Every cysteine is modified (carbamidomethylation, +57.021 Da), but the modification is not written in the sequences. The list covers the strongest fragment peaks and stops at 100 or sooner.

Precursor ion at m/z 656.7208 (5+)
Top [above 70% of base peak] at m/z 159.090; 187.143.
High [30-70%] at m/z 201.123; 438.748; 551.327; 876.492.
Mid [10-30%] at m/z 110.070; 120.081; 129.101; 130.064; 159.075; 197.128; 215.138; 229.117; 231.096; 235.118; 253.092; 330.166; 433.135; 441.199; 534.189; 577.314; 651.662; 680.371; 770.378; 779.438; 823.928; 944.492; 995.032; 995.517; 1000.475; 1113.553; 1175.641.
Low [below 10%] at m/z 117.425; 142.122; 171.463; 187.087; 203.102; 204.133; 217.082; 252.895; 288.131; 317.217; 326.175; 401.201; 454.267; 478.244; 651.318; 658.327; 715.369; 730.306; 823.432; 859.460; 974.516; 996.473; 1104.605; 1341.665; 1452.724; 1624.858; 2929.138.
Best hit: TIDAMDTWEDLTELGYHLADLPVEPHLGK
Reliability: 0.99
Modified residues: none
Molecular formula: C147H223N35O48S
Monoisotopic mass: 3278.5805 Da
Precursor mass error: -3.9 ppm
Matched intensity: 67%
Bond coverage: 13 of 28
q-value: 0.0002
Organism: Homo sapiens
Neutral mass: 3278.568 Da
Residues whose order the peaks leave open: T1-I2, M5-T12, E13-L14, G15-L18, D20-L21, P25-H26, G28-K29
Marked peaks: 110.070 [immonium H]; 129.101 [y1-H2O]; 159.090 [immonium W]; 187.143 [a2]; 197.128 [b2-H2O]; 201.123 [ID-CO internal]; 203.102 [TE-CO internal]; 204.133 [y2]; 215.138 [b2]; 217.082 [DT internal]; 229.117 [ID internal]; 231.096 [TE internal]; 235.118 [PH internal]; 288.131 [TW internal]; 317.217 [y3]; 330.166 [b3]; 401.201 [b4]; 433.135 [DAMD internal]; 438.748 [y8^2+]; 551.327 [y5]; 680.371 [y6]; 730.306 [b7-H2O]; 779.438 [y7]; 823.432 [y15^2+]; 823.928 [y15^2+ 13C]; 859.460 [y8-NH3]; 876.492 [y8]; 944.492 [y17^2+]; 1104.605 [y10]; 1175.641 [y11]

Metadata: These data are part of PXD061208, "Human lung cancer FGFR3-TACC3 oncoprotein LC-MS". The sample material stems from Homo sapiens. The study looks for interaction partners that may mediate oncogenesis driven by the FGFR3-TACC3 fusion in lung cancer. FLAG immunoprecipitates from A549 cells expressing FGFR3 or one of two FGFR3-TACC3 fusion variants (FTS, FTL) were analysed by label-free quantitative proteomics. Sample conditions: strain: A549; material: cell lysate immunoprecipitate; extract: anti-FLAG immunoprecipitation. Cleaved with trypsin. Spectra were recorded on Orbitrap Exploris 480 using HCD fragmentation.